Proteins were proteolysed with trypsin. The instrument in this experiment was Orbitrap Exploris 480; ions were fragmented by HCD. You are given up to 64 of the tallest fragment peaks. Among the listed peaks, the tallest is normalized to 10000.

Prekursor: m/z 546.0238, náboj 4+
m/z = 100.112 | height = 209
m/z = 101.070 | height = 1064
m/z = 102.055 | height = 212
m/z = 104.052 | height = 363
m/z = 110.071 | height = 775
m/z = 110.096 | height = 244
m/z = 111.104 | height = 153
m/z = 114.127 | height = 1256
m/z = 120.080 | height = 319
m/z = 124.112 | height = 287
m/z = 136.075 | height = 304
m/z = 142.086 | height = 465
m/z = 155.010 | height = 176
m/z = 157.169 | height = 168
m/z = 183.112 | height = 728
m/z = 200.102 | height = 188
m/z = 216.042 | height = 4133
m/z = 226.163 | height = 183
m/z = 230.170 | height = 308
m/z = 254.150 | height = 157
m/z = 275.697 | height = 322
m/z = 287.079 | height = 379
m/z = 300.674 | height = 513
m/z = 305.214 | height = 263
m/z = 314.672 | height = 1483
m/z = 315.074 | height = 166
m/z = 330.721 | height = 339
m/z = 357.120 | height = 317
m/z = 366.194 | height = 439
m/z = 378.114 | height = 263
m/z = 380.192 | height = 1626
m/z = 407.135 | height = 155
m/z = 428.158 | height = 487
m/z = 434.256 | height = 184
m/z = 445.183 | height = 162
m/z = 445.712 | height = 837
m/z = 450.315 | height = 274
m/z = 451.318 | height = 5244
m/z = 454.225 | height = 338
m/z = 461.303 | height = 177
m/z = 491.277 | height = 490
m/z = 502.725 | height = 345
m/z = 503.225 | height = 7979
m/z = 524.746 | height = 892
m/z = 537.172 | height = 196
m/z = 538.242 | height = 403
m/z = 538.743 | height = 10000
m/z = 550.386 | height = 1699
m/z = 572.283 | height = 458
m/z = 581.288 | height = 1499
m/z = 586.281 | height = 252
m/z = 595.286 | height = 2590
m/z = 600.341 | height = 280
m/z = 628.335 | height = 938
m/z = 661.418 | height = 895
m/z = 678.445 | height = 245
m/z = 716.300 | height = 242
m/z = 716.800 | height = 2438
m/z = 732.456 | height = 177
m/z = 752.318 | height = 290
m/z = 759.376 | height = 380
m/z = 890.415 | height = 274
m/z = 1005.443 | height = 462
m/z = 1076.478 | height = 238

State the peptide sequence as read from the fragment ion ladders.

Since the precursor at m/z 546.0238 has charge 4+, its neutral mass is 2180.066 Da.

y series, C-terminal residue first, counted from water plus a proton (19.018):
y1 451.318: +432.300 = K(+304.21)
y2 550.386: +99.068 = V
y3 678.445: +128.059 = Q
Interval from the last y ion to the full peptide (MH+): 1502.63 = a gap that this step does not resolve

With a proton (1.007) as the starting point, the b ladder from the N-terminus reads:
b1 434.256: +433.249 = E with the terminal +304.21
b2 491.277: +57.021 = G
b3 628.335: +137.058 = H
b4 759.376: +131.041 = M
b5 890.415: +131.039 = M
b6 1005.443: +115.028 = D
b7 1076.478: +71.035 = A

Joining the ladders at b 1076.478 and y 678.445: 427.16 = a gap that this step does not resolve

What the steps support is [TMTpro]-EGHMMDA(427.16 Da)QVK[TMTpro]; they leave the rest open.

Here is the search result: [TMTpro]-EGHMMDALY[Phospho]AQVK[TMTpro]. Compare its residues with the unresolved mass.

427.16: LY[Phospho]A, 427.151 by calculation
Its calculated mass is 2180.066 Da, and the precursor gives 2180.066.

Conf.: 99%
Peaks accounted for:
101.070: imm Q
102.055: imm E
104.052: imm M
110.071: imm H
136.075: imm Y
200.102: internal AQ
216.042: imm Y(ph)
226.163: y1++
275.697: y2++
287.079: internal Y[Phospho]A-CO
305.214: tag ion
314.672: b3++
315.074: internal Y[Phospho]A
357.120: internal LY[Phospho]
378.114: internal MMD
380.192: b4++
428.158: internal ALY[Phospho]
434.256: b1
445.712: b5++
451.318: y1
491.277: b2
503.225: b6++
538.743: b7++
550.386: y2
586.281: b8-H2O++
595.286: b8++
600.341: a3
628.335: b3
661.418: y3-NH3
678.445: y3
716.800: b9++
732.456: y4-NH3
752.318: b10++
759.376: b4
890.415: b5
1005.443: b6
1076.478: b7